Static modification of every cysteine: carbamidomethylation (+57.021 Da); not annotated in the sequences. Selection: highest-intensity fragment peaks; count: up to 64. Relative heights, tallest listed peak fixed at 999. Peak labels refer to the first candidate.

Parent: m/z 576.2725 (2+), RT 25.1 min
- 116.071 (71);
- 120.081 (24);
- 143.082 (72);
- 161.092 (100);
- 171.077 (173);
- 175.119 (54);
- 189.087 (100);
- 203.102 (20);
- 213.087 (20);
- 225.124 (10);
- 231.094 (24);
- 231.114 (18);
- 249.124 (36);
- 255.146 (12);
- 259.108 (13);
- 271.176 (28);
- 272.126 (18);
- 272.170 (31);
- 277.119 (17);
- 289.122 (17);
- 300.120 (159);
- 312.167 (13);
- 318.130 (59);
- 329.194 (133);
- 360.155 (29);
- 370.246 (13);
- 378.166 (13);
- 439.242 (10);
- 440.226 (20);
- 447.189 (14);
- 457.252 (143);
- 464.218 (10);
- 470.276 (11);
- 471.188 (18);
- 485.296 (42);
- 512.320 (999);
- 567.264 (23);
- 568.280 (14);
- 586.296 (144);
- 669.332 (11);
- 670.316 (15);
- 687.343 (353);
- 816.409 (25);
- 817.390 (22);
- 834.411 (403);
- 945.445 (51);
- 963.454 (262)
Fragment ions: 175.119 y1, 272.170 y2, 329.194 y3, 457.252 y4, 586.296 y5, 687.343 y6, 834.411 y7, 963.454 y8, 189.087 b2, 318.130 b3, 255.146 y2-NH3, 312.167 y3-NH3, 439.242 y4-H2O, 440.226 y4-NH3, 568.280 y5-H2O, 669.332 y6-H2O, 670.316 y6-NH3, 816.409 y7-H2O, 817.390 y7-NH3, 945.445 y8-H2O, 171.077 b2-H2O, 300.120 b3-H2O, 447.189 b4-H2O, 161.092 a2, 567.264 precursor-H2O++, 231.114 int FT-H2O, 249.124 int FT, 259.108 int EF-H2O, 277.119 int EF, 360.155 int TEF-H2O, 378.166 int TEF, 120.081 imm F
Best hit: STEFTEQGPR
Reliability: 0.99
Formula: C48H74N14O19
Calculated monoisotopic mass: 1150.5255 Da
Cleavages seen: 8 of 9
Protein's organism: Homo sapiens
Order taken from the database: S1-T2

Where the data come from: The biological material was derived from Homo sapiens. Fragmented using HCD.